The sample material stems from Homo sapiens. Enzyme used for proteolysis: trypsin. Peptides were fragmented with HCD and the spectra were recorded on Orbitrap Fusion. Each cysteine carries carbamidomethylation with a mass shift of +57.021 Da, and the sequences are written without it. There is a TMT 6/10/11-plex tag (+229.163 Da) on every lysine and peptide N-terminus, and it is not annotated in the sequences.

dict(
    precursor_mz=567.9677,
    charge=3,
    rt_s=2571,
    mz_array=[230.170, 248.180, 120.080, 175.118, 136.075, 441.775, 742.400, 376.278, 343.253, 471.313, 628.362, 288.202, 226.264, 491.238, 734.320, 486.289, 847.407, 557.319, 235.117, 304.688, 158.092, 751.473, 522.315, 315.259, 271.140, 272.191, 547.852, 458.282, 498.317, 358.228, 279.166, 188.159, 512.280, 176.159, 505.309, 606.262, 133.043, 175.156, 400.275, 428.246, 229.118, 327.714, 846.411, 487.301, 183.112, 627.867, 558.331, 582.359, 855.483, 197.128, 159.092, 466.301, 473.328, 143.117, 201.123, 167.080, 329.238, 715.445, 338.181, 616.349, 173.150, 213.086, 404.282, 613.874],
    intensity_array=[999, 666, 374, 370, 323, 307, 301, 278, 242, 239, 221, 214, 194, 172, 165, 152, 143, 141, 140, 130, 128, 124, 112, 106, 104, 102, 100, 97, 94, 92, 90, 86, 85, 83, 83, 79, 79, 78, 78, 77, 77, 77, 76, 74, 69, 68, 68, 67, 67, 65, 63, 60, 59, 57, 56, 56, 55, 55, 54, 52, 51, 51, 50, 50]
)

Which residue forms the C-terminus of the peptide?
The residue is arginine (R).

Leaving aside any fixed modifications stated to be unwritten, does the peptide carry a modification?
No, nothing to report.

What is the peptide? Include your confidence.
QQAANLLQDMGQR (99%)

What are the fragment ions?
tag ion at 230.17, y1 at 175.12, b5 at 742.40, b4 at 628.36, y4 at 491.24, y6 at 734.32, b2 at 486.29, y7 at 847.41, b3 at 557.32, y1-NH3 at 158.09, internal QAA at 271.14, b1 at 358.23, y5 at 606.26, b6 at 855.48

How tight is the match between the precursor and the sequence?
Since the calculated m/z is 567.9683, the error works out to -1.1 ppm.

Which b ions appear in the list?
b1, b2, b3, b4, b5 and b6.